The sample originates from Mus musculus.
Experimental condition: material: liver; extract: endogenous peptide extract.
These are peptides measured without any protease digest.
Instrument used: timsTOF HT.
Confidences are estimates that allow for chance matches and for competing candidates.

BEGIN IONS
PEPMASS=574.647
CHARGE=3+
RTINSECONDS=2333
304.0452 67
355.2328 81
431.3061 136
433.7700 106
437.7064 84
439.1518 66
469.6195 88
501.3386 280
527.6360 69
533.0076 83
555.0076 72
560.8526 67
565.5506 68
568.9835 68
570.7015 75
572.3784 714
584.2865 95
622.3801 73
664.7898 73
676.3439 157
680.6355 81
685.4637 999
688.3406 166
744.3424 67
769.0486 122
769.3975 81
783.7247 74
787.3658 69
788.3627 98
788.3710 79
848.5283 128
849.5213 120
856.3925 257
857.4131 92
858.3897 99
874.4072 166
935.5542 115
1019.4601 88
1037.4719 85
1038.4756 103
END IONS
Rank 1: [Acetyl]-GSWKTGQSYLAAGLLK (90%)
Modifications: acetylation on the N-terminus
Chemical formula: C79H124N20O23
Backbone bonds with an ion: 5 of 15
Protein's organism: Mus musculus
Measured neutral mass: 1720.919 Da
Order taken from the database: G1-Q7, A12-K16
Identified fragments: 355.2328 (int. AGLL), 437.7064 (b8++), 501.3386 (y5), 572.3784 (y6), 584.2865 (b5-H2O), 685.4637 (y7), 787.3658 (b7), 848.5283 (y8), 856.3925 (b8-H2O), 874.4072 (b8), 935.5542 (y9), 1019.4601 (b9-H2O), 1037.4719 (b9), 1038.4756 (b9 iso1)